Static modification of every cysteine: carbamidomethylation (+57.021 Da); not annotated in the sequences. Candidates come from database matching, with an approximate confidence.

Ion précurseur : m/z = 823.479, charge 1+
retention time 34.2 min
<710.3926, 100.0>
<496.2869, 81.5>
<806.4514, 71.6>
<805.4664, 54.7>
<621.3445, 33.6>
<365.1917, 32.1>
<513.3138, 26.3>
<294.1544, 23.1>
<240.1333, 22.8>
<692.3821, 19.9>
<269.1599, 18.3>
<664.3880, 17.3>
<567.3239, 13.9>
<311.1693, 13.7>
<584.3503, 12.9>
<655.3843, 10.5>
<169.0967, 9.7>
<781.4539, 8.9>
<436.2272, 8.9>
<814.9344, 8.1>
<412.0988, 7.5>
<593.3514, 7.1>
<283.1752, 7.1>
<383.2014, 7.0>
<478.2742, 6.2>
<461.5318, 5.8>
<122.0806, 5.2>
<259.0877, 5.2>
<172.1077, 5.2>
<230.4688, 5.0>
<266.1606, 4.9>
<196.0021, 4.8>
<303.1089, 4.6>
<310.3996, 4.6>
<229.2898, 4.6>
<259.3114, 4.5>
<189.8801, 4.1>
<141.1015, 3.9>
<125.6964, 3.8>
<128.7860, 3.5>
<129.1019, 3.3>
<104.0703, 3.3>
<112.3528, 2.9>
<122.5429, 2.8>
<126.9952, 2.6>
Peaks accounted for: a2 (141.10); b2 (169.10); b3 (240.13); a4 (283.18); b4 (311.17); y5-NH3 (496.29); y5 (513.31); y6-NH3 (567.32); y6 (584.35); a7 (593.35); b7 (621.34); y7 (655.38); a8 (664.39); b8 (692.38); precursor-H2O (805.47); precursor-NH3 (806.45)
Peptide call: APAAPGRAL
Conf.: favoured, 80%
Could also be: APAAPGARL, outside chance, 20%
The fragments do not clearly separate these candidates.

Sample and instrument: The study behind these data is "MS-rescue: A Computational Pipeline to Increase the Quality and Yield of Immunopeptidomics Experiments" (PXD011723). Organism of origin: Homo sapiens. The workflow contained no protease digestion step. The experiment used Orbitrap Fusion Lumos as its mass spectrometer.